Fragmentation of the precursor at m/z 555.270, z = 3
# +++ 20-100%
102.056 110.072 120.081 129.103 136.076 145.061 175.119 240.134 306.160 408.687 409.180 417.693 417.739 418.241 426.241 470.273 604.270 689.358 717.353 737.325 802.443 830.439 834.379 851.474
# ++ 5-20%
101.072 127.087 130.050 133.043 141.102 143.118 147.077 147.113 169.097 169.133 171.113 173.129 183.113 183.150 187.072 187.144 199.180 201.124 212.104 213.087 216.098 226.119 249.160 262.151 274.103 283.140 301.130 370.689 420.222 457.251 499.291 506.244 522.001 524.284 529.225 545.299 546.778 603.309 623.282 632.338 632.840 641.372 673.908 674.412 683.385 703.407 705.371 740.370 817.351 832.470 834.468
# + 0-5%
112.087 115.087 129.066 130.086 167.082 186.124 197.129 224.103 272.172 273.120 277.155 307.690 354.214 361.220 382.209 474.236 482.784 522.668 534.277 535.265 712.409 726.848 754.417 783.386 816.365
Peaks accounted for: 175.119 is y1 | 306.160 is y2 | 623.282 is y5 | 737.325 is y6 | 834.379 is y7 | 417.693 is y7++ | 474.236 is y8++ | 604.270 is b6 | 717.353 is b7 | 830.439 is b8 | 816.365 is y7-H2O | 817.351 is y7-NH3 | 408.687 is y7-H2O++ | 409.180 is y7-NH3++ | 689.358 is a7 | 802.443 is a8 | 529.225 is int. PNTTD | 102.056 is E immonium | 112.087 is R-NH3 immonium
Suggested sequence: RSESSGILPNTTDMR, probability 90%
Theoretical neutral mass: 1662.7995 Da; Explained intensity: 40%; Protein: A-kinase anchor protein 1, mitochondrial (AKAP1, Q92667); Organism: Homo sapiens; Measured neutral mass: 1662.788 Da

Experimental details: The sample under study is from Homo sapiens. The sample: strain: K562; material: cytoplasmic fraction; extract: total protein; method: nanoLC-MS/MS Q Exactive Plus, data-dependent. Digestion protease: trypsin. Note that fragmentation was by HCD.